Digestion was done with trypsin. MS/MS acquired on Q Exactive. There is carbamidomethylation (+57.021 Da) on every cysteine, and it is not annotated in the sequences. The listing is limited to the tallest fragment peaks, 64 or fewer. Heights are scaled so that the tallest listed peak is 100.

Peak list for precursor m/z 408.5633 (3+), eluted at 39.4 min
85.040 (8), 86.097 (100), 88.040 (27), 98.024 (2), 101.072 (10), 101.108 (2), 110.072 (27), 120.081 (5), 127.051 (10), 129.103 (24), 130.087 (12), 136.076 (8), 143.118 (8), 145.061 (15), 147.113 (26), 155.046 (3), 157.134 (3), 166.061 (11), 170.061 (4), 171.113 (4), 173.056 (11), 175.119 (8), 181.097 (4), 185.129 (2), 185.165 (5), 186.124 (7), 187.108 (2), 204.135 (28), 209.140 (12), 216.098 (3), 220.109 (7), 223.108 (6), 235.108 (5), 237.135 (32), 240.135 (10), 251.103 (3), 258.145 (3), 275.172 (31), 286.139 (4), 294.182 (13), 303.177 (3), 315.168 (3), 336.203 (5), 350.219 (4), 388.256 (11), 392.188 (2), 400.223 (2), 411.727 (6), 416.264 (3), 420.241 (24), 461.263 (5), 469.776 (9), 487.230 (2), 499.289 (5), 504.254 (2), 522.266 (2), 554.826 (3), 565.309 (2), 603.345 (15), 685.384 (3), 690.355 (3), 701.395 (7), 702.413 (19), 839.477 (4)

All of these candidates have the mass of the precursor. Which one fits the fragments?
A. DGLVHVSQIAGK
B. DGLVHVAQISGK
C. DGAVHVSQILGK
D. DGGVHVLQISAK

Answer: A
How many b and y ions does each candidate match? 13 for A, 11 for B, 4 for C and 3 for D.

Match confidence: 99%
Assigned peaks: 86.097 imm L/I | 88.040 a1 | 101.072 imm Q | 101.108 imm K | 110.072 imm H | 129.103 y1-H2O | 130.087 y1-NH3 | 143.118 internal-GL-CO | 145.061 a2 | 147.113 y1 | 155.046 b2-H2O | 157.134 internal-IA-CO | 171.113 internal-GL | 173.056 b2 | 185.129 internal-IA | 186.124 y2-H2O | 187.108 y2-NH3 | 204.135 y2 | 209.140 internal-VH-CO | 216.098 internal-SQ | 237.135 internal-VH | 258.145 a3 | 275.172 y3 | 286.139 b3 | 315.168 internal-VSQ | 336.203 internal-VHV | 350.219 internal-LVH | 388.256 y4 | 411.727 y8-NH3(2+) | 420.241 y8(2+) | 461.263 y9-NH3(2+) | 469.776 y9(2+) | 499.289 y5-NH3 | 504.254 b5-H2O | 522.266 b5 | 554.826 y11(2+) | 603.345 y6 | 685.384 y7-NH3 | 690.355 b7-H2O | 702.413 y7 | 839.477 y8